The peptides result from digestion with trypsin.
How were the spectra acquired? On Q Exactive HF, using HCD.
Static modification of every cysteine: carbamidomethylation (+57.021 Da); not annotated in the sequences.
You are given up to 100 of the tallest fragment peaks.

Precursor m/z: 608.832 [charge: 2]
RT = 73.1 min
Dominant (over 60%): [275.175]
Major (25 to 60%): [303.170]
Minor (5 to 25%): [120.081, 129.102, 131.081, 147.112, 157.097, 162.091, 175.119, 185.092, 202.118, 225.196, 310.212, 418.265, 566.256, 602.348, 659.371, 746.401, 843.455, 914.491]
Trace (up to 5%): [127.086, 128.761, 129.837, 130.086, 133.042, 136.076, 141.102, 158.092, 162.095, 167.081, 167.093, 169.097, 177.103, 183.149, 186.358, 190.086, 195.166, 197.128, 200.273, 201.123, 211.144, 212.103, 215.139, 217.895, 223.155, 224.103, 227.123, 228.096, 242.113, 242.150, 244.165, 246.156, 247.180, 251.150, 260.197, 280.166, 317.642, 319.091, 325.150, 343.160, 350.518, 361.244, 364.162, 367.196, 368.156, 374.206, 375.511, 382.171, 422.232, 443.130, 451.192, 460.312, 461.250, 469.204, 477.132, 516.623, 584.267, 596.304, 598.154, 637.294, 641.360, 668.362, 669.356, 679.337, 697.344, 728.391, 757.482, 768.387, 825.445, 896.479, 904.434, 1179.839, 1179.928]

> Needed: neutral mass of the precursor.
In daltons, 1215.649, from (m/z − 1.00728) × 2.

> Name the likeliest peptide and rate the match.
* [Delta:H(2)C(2)]-YLAPSGPSGTLK | 85%

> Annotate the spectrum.
129.102 -> y1-H2O; 130.086 -> y1-NH3; 136.076 -> imm(Y); 141.102 -> internal-AP-CO; 147.112 -> y1; 157.097 -> internal-PS-CO; 162.091 -> a1; 167.081 -> internal-PS-H2O; 169.097 -> internal-AP; 185.092 -> internal-PS; 190.086 -> b1; 197.128 -> internal-TL-H2O; 215.139 -> internal-TL; 224.103 -> internal-PSG-H2O; 242.113 -> internal-PSG; 260.197 -> y2; 275.175 -> a2; 303.170 -> b2; 343.160 -> internal-PSGT; 361.244 -> y3; 374.206 -> b3; 418.265 -> y4; 422.232 -> y9++; 602.348 -> y6; 641.360 -> y7-H2O; 659.371 -> y7; 728.391 -> y8-H2O; 746.401 -> y8; 825.445 -> y9-H2O; 843.455 -> y9; 896.479 -> y10-H2O; 914.491 -> y10

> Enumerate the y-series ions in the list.
y1, y2, y3, y4, y6, y7, y8, y9 and y10.

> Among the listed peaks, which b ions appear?
b1, b2 and b3.

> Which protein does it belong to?
Fascin (FSCN1, Q16658), residues 230 to 241.